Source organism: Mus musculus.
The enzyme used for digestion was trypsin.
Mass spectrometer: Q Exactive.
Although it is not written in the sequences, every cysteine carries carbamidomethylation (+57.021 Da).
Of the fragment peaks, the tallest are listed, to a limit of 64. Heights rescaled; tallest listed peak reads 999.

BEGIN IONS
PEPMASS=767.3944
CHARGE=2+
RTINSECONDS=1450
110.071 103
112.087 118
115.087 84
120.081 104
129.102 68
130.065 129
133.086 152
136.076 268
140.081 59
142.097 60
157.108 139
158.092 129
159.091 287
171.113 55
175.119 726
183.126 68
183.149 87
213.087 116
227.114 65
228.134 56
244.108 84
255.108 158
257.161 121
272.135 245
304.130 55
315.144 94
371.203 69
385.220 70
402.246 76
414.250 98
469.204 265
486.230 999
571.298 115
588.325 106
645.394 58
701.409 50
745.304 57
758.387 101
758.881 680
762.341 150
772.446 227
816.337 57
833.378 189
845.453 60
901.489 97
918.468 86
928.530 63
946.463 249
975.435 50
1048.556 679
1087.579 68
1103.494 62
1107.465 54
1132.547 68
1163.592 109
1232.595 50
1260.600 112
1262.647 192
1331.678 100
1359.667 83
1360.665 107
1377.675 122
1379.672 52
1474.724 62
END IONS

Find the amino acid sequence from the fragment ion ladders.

The precursor m/z of 767.3944 at charge 2+ translates to a neutral mass of 1532.774 Da.

The y series is read from the C-terminus and starts from water plus a proton (19.018):
y1 175.119: +156.101 = R
y 402.246: +227.127 = possibly A + R, or L/I + N, or Q + V
y 588.325: +186.079 = W
y 701.409: +113.084 = L/I
y 772.446: +71.037 = A
y 901.489: +129.043 = E
y 1048.556: +147.067 = F
y 1163.592: +115.036 = D
y 1262.647: +99.055 = V
y 1377.675: +115.028 = D
MH+ minus the last y ion: 156.11 = R

b series, read from the N-terminus, beginning at a proton (1.007):
b2 272.135: +271.128 = possibly D + R
b3 371.203: +99.068 = V
b4 486.230: +115.027 = D
b6 762.341: +276.111 = possibly E + F
b7 833.378: +71.037 = A
b8 946.463: +113.085 = L/I
b9 1132.547: +186.084 = W
b 1260.600: +128.053 = possibly Q, or A + G
b 1359.667: +99.067 = V
Interval from the last b ion to the full peptide (MH+ less H2O): 156.10 = R

Combined: RDVDFEALW<128.053>VR. These steps give only the mass of each gap. Any L could be I.

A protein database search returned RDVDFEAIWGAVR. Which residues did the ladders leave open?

The gap of 128.053 is GA, calculated 128.059.
The whole peptide comes to 1532.774 Da, against 1532.774 measured.

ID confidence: confident
Marked peaks:
imm(R-NH3): 112.087
imm(F): 120.081
y(1)-H2O: 157.108
y(1)-NH3: 158.092
imm(W): 159.091
AV internal: 171.113
y(1): 175.119
GAV internal: 228.134
WG internal: 244.108
b(2)-NH3: 255.108
y(2)-NH3: 257.161
b(2): 272.135
WGA internal: 315.144
b(3): 371.203
y(4)-NH3: 385.220
y(4): 402.246
b(4)-NH3: 469.204
b(4): 486.230
y(5)-NH3: 571.298
y(5): 588.325
y(6): 701.409
prec-H2O++: 758.387
prec-NH3++: 758.881
b(6): 762.341
y(7): 772.446
b(7): 833.378
y(8): 901.489
a(8): 918.468
b(8): 946.463
y(9): 1048.556
b(9): 1132.547
y(10): 1163.592
b(11): 1260.600
y(11): 1262.647
a(12): 1331.678
b(12): 1359.667
b(12) iso1: 1360.665
y(12): 1377.675
Further peaks fit a co-eluting peptide: EYRPSLVLELGAYCGYSAVR, 3+, precursor 768.39. Ions: b(7) 845.453, y(8) 975.435, b(9) 1087.579, y(10) 1103.494